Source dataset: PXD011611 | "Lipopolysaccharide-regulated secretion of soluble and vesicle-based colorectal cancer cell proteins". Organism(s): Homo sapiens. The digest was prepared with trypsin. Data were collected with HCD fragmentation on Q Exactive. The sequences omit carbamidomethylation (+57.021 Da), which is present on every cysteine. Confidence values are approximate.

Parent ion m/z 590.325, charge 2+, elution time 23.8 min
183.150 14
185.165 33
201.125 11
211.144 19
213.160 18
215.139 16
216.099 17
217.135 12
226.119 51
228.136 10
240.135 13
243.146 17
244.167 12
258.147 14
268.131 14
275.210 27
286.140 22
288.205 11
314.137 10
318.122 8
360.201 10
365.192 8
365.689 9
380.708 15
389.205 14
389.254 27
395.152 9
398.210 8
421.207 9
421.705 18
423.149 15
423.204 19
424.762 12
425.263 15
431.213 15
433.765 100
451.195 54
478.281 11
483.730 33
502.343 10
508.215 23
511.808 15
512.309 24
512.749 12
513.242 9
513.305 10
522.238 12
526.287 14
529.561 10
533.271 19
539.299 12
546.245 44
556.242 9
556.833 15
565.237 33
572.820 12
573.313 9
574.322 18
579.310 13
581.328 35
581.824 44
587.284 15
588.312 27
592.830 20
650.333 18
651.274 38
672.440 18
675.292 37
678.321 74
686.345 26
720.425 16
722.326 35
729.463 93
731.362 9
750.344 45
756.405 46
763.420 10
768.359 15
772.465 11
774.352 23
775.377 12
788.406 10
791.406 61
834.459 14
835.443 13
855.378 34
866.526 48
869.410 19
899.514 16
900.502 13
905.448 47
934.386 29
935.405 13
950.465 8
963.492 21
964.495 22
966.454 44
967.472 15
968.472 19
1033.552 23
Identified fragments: 275.210 y2+, 389.254 y3+, 502.343 y4+, 672.440 y6+, 729.463 y7+, 866.526 y8+, 433.765 y8++, 511.808 y10++, 314.137 b3+, 451.195 b4+, 508.215 b5+, 565.237 b6+, 678.321 b7+, 791.406 b8+, 905.448 b9+, 1033.552 b10+, 286.140 a3+, 581.328 precursor-H2O++, 581.824 precursor-NH3++, 228.136 internal GGL, 365.192 internal HGGL
Peptide call: (+27.99)-EGVHGGLINKK [moderate]
Measured neutral mass: 1178.635 Da